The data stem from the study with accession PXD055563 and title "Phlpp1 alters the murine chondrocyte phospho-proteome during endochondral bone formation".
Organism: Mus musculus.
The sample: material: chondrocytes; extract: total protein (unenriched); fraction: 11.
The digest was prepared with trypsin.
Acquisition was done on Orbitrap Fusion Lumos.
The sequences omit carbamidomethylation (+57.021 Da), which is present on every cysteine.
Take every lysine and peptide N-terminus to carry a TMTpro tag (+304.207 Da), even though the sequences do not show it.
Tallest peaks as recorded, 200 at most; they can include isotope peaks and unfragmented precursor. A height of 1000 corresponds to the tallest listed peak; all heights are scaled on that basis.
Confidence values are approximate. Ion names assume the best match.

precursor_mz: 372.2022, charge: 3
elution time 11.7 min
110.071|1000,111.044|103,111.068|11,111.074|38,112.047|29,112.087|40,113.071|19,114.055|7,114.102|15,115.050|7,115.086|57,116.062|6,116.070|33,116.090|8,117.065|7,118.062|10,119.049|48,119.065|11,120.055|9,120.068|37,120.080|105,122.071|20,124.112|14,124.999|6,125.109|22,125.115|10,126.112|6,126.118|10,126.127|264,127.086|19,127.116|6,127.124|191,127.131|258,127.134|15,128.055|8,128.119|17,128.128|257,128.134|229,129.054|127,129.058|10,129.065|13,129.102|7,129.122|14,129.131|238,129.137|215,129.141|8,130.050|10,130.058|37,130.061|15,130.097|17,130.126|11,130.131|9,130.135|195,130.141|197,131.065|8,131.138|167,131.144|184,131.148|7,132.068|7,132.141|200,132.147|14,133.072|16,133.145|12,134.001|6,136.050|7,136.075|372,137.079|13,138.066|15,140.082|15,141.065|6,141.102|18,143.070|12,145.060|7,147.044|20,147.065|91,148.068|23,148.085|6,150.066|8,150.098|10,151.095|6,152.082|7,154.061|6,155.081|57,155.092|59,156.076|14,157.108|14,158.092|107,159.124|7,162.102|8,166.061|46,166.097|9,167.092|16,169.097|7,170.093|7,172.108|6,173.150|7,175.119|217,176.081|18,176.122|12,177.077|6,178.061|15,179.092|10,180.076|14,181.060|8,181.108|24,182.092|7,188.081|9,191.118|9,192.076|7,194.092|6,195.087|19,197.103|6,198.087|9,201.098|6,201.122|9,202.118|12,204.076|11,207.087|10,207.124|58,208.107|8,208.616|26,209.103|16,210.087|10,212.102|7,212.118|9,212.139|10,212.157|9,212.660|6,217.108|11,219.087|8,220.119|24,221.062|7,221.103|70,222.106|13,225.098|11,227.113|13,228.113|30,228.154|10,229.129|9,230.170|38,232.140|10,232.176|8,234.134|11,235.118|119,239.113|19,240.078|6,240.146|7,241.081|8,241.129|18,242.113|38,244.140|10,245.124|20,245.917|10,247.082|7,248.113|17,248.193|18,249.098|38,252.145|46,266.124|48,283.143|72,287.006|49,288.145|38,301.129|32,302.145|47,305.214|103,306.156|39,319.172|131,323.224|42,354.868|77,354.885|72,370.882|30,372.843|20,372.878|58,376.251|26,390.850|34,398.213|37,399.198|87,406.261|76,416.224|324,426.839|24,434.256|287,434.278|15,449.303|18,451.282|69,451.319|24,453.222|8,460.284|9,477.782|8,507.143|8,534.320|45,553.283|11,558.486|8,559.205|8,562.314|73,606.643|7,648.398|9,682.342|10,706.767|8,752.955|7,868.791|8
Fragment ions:
110.071 → Imm-H
111.074 → Imm-H isotope
112.087 → Imm-R-NH3
117.065 → int GS-CO
126.118 → reporter
126.127 → reporter
127.086 → int PG-CO
127.124 → reporter
127.131 → reporter
127.134 → reporter
128.128 → reporter
128.134 → reporter
129.131 → reporter
129.137 → reporter
129.141 → reporter
130.131 → reporter
130.135 → reporter
130.141 → reporter
131.138 → reporter
131.144 → reporter
131.148 → reporter
132.141 → reporter
132.147 → reporter
133.145 → reporter
145.060 → int GS
155.081 → int PG
157.108 → y1-H2O
158.092 → y1-NH3
175.119 → y1
176.122 → y1 isotope
207.124 → int HP-CO
208.616 → y4++
235.118 → int HP
242.113 → int PGS
244.140 → y2-H2O
245.124 → y2-NH3
266.124 → int QH
302.145 → y3-NH3
305.214 → whole tag
319.172 → y3
398.213 → y4-H2O
399.198 → y4-NH3
406.261 → a1
416.224 → y4
434.256 → b1
534.320 → a2
553.283 → y5
562.314 → b2
682.342 → b3-NH3
Peptide candidates:
1. EQHPGSR [95%]
Mods: only the fixed ones
Calculated mass: 1113.5852 Da
Matched intensity: 63%
Backbone bonds with an ion: 5 of 6
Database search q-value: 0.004
Species: Mus musculus
Observed mass: 1113.585 Da
Order not fixed by the main ion series: G5-S6